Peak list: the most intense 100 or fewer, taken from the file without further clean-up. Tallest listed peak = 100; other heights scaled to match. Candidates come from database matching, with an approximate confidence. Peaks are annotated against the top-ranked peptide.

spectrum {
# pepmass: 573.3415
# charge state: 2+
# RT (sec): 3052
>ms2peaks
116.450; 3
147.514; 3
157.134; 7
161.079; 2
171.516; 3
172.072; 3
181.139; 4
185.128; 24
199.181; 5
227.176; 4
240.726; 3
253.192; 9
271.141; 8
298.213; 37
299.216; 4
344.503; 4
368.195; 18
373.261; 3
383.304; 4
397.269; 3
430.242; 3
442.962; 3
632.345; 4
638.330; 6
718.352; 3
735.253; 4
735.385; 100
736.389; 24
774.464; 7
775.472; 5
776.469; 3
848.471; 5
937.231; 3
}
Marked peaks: {"181.139": "y(1) +R[Label:13C(6)]", "638.330": "y(7)", "735.385": "y(8) +P", "368.195": "y(8)²⁺", "848.471": "y(9) +I", "185.128": "b(2) +LA", "298.213": "b(3) +I", "718.352": "y(8)-NH3", "157.134": "a(2)", "172.072": "int. GGG", "199.181": "int. II-CO", "227.176": "int. II", "299.216": "b(3) M+1", "736.389": "y(8) M+1"}
Best candidate: LAIIPGGGGTQR[Label:13C(6)]
Probability: 90%
Modifications: a heavy SILAC label on R12
Theoretical neutral mass: 1144.6660 Da
Intensity explained: 76%
From protein: Methylglutaconyl-CoA hydratase, mitochondrial (AUH, Q13825)
Taxon: Homo sapiens
Neutral mass: 1144.668 Da

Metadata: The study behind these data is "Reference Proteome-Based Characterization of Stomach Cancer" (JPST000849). Sample from Homo sapiens. Quantitative proteomic characterization of stomach (gastric) cancer cell lines using a SILAC-labelled reference proteome as an internal standard. Several gastric cancer cell lines (SNU-1, SNU-5, SNU-16, MKN-45, MKN-74) were analysed with replicates and peptide fractionation. Gastric cancer cell lysates mixed with a heavy SILAC-labelled reference proteome, digested, peptides fractionated, and fractions analysed by LC-MS/MS on a Q Exactive. Enzyme used for proteolysis: trypsin. Spectra were recorded on Q Exactive using HCD fragmentation.